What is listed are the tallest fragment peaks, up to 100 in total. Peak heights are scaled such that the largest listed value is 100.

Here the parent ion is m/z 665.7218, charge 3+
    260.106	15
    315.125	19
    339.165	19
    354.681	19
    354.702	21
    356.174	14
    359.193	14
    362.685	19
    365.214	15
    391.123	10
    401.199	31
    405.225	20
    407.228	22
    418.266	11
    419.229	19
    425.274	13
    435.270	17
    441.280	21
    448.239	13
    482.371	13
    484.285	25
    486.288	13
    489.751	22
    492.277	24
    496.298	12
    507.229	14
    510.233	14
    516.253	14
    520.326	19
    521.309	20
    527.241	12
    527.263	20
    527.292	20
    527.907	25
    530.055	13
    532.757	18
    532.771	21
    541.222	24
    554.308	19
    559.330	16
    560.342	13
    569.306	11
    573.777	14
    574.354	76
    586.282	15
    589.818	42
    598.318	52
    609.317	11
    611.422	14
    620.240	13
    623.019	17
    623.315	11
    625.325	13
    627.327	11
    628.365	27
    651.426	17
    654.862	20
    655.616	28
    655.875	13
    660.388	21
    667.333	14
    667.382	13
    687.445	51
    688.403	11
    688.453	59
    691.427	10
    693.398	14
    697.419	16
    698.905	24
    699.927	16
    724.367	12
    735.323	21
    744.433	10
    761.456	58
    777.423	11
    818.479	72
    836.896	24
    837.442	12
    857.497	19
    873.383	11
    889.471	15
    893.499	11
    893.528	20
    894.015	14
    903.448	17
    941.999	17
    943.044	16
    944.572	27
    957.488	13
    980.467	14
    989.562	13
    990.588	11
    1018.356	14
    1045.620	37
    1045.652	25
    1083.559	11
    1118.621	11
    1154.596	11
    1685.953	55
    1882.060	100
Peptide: IPVSTTHTITGSIIGVGLTK
Confidence: 99%
Formula: C89H155N23O28
Monoisotopic mass: 1994.1412 Da
Error: +1.2 ppm
Share of listed intensity explained: 25%
Bond coverage: 10 of 19
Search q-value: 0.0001
Order not shown by the fragments: P2-V3, S4-T6, H7-T8, G11-S12, G15-V16, G17-K20
What each peak is: int ITGS (359.193); y_4 (418.266); b_8(2+) (419.229); y_9-18(2+) (435.270); y_6 (574.354); b_12(2+) (598.318); int PVSTTH (623.315); b_13(2+) (654.862); y_7 (687.445); y_14(2+) (698.905); b_8 (837.442); y_10 (944.572); y_11 (1045.620); y_17 (1685.953); y_19 (1882.060)

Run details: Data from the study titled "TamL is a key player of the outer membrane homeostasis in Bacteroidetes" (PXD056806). The material is from Flavobacterium johnsoniae. The sample: medium: CYE medium. Digestion protease: trypsin. The measurements were made on timsTOF Pro.